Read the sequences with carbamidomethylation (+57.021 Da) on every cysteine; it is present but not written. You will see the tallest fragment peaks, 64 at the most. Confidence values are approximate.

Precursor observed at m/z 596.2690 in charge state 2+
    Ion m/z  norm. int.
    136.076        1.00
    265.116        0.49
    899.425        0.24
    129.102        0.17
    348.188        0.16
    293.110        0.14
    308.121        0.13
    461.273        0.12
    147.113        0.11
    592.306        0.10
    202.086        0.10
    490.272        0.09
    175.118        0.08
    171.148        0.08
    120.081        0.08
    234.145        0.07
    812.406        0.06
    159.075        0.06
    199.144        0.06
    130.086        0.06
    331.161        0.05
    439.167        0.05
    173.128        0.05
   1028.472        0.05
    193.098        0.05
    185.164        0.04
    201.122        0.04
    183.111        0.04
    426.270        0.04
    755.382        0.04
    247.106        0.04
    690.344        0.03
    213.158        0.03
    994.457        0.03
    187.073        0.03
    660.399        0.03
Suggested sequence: YESGYMLNSK
Confidence in the match: near certain
Calculated mass: 1190.5278 Da | Precursor error: -3.6 ppm | Intensity explained: 75% | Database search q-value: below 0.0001 | Taxon: Rattus norvegicus
Peak annotations: 147.113 (y1+) | 234.145 (y2+) | 348.188 (y3+) | 461.273 (y4+) | 592.306 (y5+) | 755.382 (y6+) | 812.406 (y7+) | 899.425 (y8+) | 1028.472 (y9+) | 293.110 (b2+) | 129.102 (y1-H2O+) | 130.086 (y1-NH3+) | 331.161 (y3-NH3+) | 265.116 (a2+) | 308.121 (int SGY) | 439.167 (int SGYM) | 136.076 (immonium Y)

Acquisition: In terms of species, the sample is from Rattus norvegicus. Digestion was done with trypsin. Analysis was carried out on Q Exactive.